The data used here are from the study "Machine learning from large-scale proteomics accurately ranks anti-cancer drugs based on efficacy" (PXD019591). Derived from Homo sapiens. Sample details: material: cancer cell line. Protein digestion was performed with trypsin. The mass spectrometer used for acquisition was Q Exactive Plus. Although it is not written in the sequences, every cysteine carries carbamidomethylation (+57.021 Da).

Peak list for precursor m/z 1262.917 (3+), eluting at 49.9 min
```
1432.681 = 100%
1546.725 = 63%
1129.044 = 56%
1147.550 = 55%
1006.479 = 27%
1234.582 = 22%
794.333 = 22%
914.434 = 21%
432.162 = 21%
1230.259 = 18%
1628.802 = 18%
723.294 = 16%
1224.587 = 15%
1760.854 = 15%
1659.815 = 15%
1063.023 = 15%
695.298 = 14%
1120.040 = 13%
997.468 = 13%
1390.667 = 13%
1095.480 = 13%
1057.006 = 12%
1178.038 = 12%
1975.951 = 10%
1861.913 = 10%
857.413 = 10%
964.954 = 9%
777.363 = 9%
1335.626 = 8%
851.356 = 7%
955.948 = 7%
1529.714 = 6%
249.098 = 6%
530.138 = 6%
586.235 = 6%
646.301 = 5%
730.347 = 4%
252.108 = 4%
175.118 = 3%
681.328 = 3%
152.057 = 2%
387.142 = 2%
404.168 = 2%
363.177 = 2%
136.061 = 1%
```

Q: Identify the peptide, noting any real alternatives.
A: (pyro)-QHS(ph)NPGHAGPFPVVSVHNTTINPTSPTTATMANANR
ID confidence: 0.99
Alternatives: -

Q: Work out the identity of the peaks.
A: 1432.681 -> y14, 1546.725 -> y15, 1129.044 -> b22-H3PO4²⁺, 1147.550 -> y11, 1234.582 -> y12, 794.333 -> b8-H3PO4, 914.434 -> b18-H3PO4²⁺, 432.162 -> b4-H3PO4, 1230.259 -> precursor-H3PO4³⁺, 723.294 -> b7-H3PO4, 1760.854 -> y17, 1659.815 -> y16, 1390.667 -> b14-H3PO4, 1095.480 -> b11-H3PO4, 1057.006 -> y20²⁺, 1178.038 -> b22²⁺, 1975.951 -> y19, 1861.913 -> y18, 857.413 -> b17-H3PO4²⁺, 964.954 -> b19-H3PO4²⁺, 777.363 -> y7, 1335.626 -> y13, 851.356 -> b9-H3PO4, 249.098 -> b2, 530.138 -> b4, 586.235 -> b6-H3PO4, 646.301 -> b13-H3PO4²⁺, 252.108 -> int. HN, 175.118 -> y1, 363.177 -> int. PGHA

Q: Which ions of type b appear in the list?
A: b2, b4 and b22.

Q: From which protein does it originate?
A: E3 ubiquitin-protein ligase TRIM33 (TRIM33, Q9UPN9), residues 620 to 655.

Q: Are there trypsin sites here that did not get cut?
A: None.